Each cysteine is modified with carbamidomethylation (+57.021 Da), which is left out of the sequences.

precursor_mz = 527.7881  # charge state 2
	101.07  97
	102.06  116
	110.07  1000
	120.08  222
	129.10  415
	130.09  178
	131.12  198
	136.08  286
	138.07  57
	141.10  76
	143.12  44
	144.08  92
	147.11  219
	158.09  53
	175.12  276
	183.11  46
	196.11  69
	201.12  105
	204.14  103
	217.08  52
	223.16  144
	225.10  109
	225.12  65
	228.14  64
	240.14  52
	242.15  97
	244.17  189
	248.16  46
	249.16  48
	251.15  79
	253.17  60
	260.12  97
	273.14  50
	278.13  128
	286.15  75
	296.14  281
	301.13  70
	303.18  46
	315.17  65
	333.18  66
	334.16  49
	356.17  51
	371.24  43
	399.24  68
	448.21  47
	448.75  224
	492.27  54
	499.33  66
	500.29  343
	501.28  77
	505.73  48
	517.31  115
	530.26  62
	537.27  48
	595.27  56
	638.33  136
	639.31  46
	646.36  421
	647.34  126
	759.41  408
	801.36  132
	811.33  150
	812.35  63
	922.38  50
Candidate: ASHIETIQR (confidence 0.99)
Mods: none
Molecular formula: C44H75N15O15
Calculated monoisotopic mass: 1053.5567 Da
Bonds covered: 7 of 8
Protein match: Uso6p (USO6, A0A1D8PK69)
Protein positions: 37-45
Taxon: Candida albicans
Matched peaks:
imm(Q): 101.07
imm(E): 102.06
imm(H): 110.07
y1-NH3: 158.09
y1: 175.12
b4-H2O++: 196.11
b3-H2O: 278.13
y2-NH3: 286.15
b3: 296.14
y5-NH3++: 315.17
y3-NH3: 399.24
y7++: 448.75
y8++: 492.27
y4-NH3: 500.29
y4: 517.31
b6: 639.31
y5: 646.36

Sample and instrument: The sample under study is from Candida albicans. Conditions of this sample: material: isolated mitochondria; extract: FASP trypsin digest. Protease used: trypsin. The spectra come from LTQ Orbitrap Elite, and fragmentation was by HCD.